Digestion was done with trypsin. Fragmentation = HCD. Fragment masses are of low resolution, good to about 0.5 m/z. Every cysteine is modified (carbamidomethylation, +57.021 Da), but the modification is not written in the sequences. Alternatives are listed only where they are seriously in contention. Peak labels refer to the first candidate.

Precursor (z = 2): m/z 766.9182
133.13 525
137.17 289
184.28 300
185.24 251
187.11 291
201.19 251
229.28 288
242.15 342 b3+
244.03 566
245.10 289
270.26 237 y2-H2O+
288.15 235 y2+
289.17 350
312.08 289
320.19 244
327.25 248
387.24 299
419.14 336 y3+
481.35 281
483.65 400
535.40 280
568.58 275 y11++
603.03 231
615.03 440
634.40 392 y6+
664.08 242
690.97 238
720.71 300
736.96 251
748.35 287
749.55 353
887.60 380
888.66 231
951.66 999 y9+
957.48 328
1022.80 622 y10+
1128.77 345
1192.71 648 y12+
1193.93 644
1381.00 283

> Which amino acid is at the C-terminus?
Arginine, written R.

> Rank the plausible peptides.
AGLVGLAGM(+15.99)IGSAMLR (98%)